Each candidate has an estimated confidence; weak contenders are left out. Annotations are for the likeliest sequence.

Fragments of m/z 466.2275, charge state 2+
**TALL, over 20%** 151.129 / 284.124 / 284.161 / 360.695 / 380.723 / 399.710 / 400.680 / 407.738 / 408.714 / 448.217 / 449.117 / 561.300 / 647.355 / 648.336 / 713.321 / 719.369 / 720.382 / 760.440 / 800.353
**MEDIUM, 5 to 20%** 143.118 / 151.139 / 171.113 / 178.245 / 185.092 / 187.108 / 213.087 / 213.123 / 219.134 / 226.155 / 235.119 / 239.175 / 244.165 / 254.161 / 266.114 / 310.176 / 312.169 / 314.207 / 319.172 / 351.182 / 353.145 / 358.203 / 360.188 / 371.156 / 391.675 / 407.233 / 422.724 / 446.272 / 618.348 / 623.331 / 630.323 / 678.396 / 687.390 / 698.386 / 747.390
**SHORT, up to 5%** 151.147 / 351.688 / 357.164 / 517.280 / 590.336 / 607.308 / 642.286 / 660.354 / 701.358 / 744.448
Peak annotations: 219.134 [y2 +SL], 446.272 [y4 +RA], 561.300 [y5 +D], 648.336 [y6 +S], 719.369 [y7 +A], 360.188 [y7²⁺], 408.714 [y8²⁺ +P], 213.087 [b2 +DP], 284.124 [b3 +A], 371.156 [b4 +S], 642.286 [b6 +DR], 713.321 [b7 +A], 357.164 [b7²⁺], 800.353 [b8 +S], 400.680 [b8²⁺], 630.323 [y6-H2O], 701.358 [y7-H2O], 351.182 [y7-H2O²⁺], 399.710 [y8-H2O²⁺], 266.114 [b3-H2O], 353.145 [b4-H2O], 391.675 [b8-H2O²⁺], 185.092 [a2]
Call: DPASDRASL (secure, 99%)
Modified residues: none
Chemical formula: C37H62N12O16
Bonds covered: 8 of 8
Protein: Coiled-coil domain-containing protein 120 (CCDC120, Q96HB5)
Protein's organism: Homo sapiens

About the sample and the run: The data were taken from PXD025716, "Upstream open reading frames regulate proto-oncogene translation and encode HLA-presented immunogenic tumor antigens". The sample is from Homo sapiens. Sample conditions: material: CD34-enriched hematopoietic progenitor cells from mobilized blood; clinical group: benign (no hematological malignancy); extract: HLA class I peptides (W6/32 immunoaffinity); method: nano-LC-MS/MS, Orbitrap Fusion Lumos, CID, positive. Digestion enzyme: none used. Note that fragmentation was by CID.